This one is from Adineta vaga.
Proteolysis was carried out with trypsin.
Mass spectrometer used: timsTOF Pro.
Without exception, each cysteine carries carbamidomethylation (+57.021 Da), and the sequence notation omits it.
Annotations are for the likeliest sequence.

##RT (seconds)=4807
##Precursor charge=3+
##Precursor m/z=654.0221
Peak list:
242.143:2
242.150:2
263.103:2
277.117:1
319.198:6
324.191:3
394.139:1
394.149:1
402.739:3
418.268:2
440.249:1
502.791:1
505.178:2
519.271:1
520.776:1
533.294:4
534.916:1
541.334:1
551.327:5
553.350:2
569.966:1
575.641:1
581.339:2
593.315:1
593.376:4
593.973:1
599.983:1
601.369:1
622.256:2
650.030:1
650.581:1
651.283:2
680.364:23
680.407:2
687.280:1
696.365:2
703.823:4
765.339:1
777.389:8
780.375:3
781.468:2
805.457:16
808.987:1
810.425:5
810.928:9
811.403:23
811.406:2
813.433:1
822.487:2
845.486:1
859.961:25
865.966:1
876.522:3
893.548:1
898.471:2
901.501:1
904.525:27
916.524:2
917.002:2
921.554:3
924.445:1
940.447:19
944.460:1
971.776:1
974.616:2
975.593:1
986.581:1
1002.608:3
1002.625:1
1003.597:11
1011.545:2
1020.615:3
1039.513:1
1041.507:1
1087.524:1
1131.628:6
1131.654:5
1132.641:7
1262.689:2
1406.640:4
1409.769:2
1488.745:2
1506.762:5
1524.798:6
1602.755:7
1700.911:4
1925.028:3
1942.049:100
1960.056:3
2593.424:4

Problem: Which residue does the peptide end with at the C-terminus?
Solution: K (lysine).

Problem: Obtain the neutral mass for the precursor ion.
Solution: (m/z − 1.00728) × 3 = 1959.044 Da.

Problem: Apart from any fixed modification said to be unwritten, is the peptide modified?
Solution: No modification to report.

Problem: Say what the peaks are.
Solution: y3+ +TAK (319.198) | y4+ +V (418.268) | y5+ +D (533.294) | y6+ +F (680.364) | y7+ +M (811.403) | y8+ +E (940.447) | y9+ +V (1039.513) | y13+ (1506.762) | y14++ +I (810.425) | y15++ +V (859.961) | b2+ +QL (242.150) | b7+ (822.487) | b8+ +V (921.554) | b9+ +V (1020.615) | y13-H2O+ (1488.745) | y15-H2O+ (1700.911) | b3-NH3+ (324.191) | b5-NH3+ (593.376) | b7-NH3+ (805.457) | b7-H2O++ (402.739) | b8-NH3+ (904.525) | b9-H2O+ (1002.608) | b9-NH3+ (1003.597) | b10-H2O+ (1131.654) | b10-NH3+ (1132.641) | b11-H2O+ (1262.689) | b12-H2O+ (1409.769) | b13-H2O+ (1524.798) | b16-H2O++ (898.471) | p+ (1960.056) | int FD (263.103) | y14++ 13C (810.928)

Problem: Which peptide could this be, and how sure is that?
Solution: QLVIRPDVVEMFDVTAK
Confidence in the match: 99%
Not ruled out: n/a

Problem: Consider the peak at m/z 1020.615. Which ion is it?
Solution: The signal at m/z 1020.615 corresponds to b9+, namely the first 9 residues (QLVIRPDVV), charge 1+.